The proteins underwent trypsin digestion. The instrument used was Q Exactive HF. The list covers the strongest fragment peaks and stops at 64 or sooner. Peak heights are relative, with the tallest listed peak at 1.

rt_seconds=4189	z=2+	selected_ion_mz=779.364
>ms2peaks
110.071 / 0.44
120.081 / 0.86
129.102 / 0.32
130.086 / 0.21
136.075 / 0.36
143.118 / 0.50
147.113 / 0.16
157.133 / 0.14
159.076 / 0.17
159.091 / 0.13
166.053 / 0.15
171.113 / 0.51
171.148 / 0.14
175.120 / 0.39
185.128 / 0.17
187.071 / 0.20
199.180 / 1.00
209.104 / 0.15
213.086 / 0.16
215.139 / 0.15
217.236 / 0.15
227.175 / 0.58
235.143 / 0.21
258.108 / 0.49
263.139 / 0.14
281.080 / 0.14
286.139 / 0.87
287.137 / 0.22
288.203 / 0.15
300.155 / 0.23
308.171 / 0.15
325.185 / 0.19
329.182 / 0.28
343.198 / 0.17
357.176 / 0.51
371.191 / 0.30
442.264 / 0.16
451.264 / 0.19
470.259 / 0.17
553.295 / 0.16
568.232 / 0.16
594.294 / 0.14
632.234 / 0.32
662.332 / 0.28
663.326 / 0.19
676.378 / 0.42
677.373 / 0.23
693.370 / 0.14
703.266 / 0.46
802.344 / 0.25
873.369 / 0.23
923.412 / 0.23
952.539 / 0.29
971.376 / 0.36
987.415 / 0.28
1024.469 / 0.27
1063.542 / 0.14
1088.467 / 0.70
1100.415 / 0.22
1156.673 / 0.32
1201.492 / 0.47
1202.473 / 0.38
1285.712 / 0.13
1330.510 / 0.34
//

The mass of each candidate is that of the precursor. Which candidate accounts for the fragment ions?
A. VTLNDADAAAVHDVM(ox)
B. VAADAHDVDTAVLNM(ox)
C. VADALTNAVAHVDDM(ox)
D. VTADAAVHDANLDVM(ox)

C, that is, VADALTNAVAHVDDM(ox).

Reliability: secure
Peak identities: b(3) = 286.139, y(10) = 1088.467, b(2) = 171.113, b(4) = 357.176, a(2) = 143.118, int. ADA = 258.108, y(6) = 703.266, H immonium = 110.071, y(5) = 632.234, int. ADAL = 371.191, a(4) = 329.182, y(9) = 987.415, y(10)-CH4SO = 1024.469, y(7) = 802.344, y(8) = 873.369, int. DAL = 300.155, int. TNA = 287.137, b(5) = 470.259, a(5) = 442.264, b(6)-H2O = 553.295, y(5)-CH4SO = 568.232, y(1) = 166.053, int. VAH = 308.171, y(2) = 281.080, b(11) = 1063.542